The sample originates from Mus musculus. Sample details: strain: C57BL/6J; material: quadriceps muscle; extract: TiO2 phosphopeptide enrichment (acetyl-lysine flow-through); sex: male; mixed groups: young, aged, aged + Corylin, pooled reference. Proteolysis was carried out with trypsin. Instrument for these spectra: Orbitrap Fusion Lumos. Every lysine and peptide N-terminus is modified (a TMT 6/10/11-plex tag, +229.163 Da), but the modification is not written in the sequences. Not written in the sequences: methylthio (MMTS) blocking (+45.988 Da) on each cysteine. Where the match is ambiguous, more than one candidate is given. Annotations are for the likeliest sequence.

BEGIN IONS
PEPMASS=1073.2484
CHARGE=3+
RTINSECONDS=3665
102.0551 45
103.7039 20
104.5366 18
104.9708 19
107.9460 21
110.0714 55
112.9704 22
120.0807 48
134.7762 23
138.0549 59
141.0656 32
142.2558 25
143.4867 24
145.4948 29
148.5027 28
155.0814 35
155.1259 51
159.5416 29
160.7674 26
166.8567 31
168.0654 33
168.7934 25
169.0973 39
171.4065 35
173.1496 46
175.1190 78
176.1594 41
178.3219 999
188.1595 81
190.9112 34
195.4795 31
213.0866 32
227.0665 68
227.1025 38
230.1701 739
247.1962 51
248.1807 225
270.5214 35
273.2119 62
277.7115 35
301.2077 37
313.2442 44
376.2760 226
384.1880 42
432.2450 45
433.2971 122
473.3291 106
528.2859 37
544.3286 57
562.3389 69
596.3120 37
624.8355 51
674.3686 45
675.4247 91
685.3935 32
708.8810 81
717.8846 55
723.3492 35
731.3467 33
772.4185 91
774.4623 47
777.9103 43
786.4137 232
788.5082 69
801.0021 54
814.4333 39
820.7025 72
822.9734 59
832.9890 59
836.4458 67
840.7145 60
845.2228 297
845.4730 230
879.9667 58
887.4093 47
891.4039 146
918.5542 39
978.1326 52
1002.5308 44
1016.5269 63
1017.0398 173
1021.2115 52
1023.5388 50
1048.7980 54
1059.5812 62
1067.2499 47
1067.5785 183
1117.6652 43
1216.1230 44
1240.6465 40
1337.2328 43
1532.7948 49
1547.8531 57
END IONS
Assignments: 102.0551 [immonium E], 110.0714 [immonium H], 230.1701 [intact tag], 376.2760 [y1], 432.2450 [b1], 433.2971 [y2], 544.3286 [y3-H2O], 562.3389 [y3], 624.8355 [b6 2+], 674.3686 [b7 2+], 675.4247 [y4], 708.8810 [b8-H2O 2+], 717.8846 [b8 2+], 786.4137 [b9 2+], 788.5082 [y5], 891.4039 [b5], 1067.2499 [parent-H2O 3+], 1067.5785 [parent-NH3 3+], 1117.6652 [y8], 1547.8531 [y14]
Putative peptide: W[Oxidation]NTEDKVSHVSTGGGASLELLEGK
Match probability: 90%
Next best: nothing close
Formula: C132[13C]12H232N33[15N]3O46 | Calculated monoisotopic mass: 3216.7235 Da | Precursor mass error: -0.0 ppm | Matched intensity: 33% | Cleavages seen: 13 of 23 | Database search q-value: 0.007 | Observed mass: 3216.723 Da | Residues the ladder does not order: N2-D5, S11-A16, S17-E19